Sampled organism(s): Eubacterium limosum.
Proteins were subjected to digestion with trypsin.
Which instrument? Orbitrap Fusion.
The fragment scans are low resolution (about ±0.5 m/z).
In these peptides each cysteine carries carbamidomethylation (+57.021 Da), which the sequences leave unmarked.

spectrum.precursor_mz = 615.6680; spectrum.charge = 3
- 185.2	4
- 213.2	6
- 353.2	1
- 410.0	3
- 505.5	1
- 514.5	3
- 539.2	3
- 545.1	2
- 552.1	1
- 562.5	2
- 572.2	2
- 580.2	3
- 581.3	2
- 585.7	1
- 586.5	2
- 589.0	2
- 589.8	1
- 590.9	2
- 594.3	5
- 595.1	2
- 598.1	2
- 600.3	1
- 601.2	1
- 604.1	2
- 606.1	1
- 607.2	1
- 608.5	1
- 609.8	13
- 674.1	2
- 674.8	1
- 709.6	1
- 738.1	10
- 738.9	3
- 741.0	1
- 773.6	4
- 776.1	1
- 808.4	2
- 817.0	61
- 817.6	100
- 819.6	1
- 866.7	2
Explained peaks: 410.0 y8++; 738.1 y14++; 773.6 y15++ +A; 817.0 y16++ +S; 213.2 b2 +LV; 514.5 b10++; 580.2 b7-H2O; 185.2 a2; 609.8 precursor-H2O+++
Plausible peptides: {"LVSAGAVHYEPLGLYAGK": 0.99}
Error: -0.6 ppm
Matched intensity: 41%
Backbone bonds with an ion: 4 of 17
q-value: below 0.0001
Order taken from the database: L1-V2, G5-E10, P11-K18